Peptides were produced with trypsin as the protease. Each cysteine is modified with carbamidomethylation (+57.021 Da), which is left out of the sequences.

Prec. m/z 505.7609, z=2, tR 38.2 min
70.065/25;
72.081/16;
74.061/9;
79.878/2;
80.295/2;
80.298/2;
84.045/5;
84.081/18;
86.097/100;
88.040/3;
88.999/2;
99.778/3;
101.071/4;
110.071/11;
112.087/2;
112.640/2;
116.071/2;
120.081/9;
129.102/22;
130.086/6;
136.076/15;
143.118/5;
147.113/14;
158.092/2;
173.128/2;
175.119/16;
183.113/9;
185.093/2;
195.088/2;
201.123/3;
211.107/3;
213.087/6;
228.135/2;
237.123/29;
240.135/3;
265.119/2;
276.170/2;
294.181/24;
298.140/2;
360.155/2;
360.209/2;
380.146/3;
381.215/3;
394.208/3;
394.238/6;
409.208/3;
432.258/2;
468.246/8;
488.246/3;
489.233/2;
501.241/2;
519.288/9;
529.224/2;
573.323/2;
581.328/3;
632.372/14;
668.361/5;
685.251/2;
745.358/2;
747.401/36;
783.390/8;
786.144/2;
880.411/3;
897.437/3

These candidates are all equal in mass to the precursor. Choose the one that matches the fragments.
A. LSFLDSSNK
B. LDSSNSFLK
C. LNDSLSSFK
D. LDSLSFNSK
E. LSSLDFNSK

The answer is LNDSLSSFK, option C. Matched b and y ion counts: 3 for A, 2 for B, 9 for C, 2 for D and 3 for E.

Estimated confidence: 99%
Peak identities: immonium K-NH3 84.08, immonium L/I 86.10, immonium D 88.04, immonium F 120.08, y1-H2O 129.10, y1-NH3 130.09, y1 147.11, b2-NH3 211.11, b2 228.14, y2-H2O 276.17, y2 294.18, y3 381.22, y4 468.25, y5 581.33, y6 668.36, y7 783.39, y8-NH3 880.41, y8 897.44